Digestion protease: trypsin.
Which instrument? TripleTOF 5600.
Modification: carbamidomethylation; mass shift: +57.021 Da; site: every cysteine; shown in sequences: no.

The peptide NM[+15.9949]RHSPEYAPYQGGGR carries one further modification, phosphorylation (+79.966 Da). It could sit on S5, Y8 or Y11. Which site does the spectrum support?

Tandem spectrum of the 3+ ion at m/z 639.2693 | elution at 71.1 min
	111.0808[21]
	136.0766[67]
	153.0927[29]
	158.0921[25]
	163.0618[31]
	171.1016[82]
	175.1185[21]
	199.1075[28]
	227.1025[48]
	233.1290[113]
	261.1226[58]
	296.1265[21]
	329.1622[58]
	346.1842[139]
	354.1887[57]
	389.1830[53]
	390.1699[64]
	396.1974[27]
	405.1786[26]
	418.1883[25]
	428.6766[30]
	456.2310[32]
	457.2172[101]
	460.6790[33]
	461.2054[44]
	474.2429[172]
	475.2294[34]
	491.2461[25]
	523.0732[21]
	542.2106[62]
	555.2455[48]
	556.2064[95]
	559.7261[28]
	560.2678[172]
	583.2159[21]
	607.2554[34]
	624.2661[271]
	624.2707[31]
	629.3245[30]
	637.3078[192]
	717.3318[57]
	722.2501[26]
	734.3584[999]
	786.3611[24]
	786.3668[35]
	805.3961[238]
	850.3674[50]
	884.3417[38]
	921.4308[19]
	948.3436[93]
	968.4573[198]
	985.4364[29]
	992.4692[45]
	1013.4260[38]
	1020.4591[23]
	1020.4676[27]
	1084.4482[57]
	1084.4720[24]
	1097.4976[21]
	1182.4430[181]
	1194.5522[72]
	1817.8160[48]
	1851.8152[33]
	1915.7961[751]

The assignment to S5 agrees with b7 at 948.3436, y9 at 968.4573 and y11 at 1194.5522, while the assignment to Y8 does not. The fragment evidence, y7 at 734.3584, y8 at 805.3961 and y9 at 968.4573, agrees with S5 but not with Y11. It is on S5, making the peptide NM[+15.9949]RHS[+79.9663]PEYAPYQGGGR.

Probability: 0.99
Assigned peaks: 175.1185 = y1 +R; 346.1842 = y4 +GGG; 474.2429 = y5 +Q; 637.3078 = y6 +Y; 734.3584 = y7 +P; 805.3961 = y8 +A; 968.4573 = y9 +Y; 1097.4976 = y10 +E; 1194.5522 = y11 +P; 418.1883 = b3 +NM[+15.9949]R; 555.2455 = b4 +H; 722.2501 = b5 +S[+79.9663]; 948.3436 = b7 +PE; 556.2064 = b8^2 +Y; 1182.4430 = b9 +A; 158.0921 = y1-NH3; 329.1622 = y4-NH3; 457.2172 = y5-NH3; 717.3318 = y7-NH3; 354.1887 = b3-CH4SO; 491.2461 = b4-CH4SO; 624.2661 = b5-H3PO4; 850.3674 = b7-H3PO4; 884.3417 = b7-CH4SO; 1013.4260 = b8-H3PO4; 1084.4720 = b9-H3PO4; 583.2159 = b9-NH3^2; 1915.7961 = precursor; 199.1075 = internal PE-CO; 227.1025 = internal PE; 233.1290 = internal PY-CO; 261.1226 = internal PY; 389.1830 = internal PYQ; 390.1699 = internal PEY; 461.2054 = internal PEYA; 136.0766 = Y immonium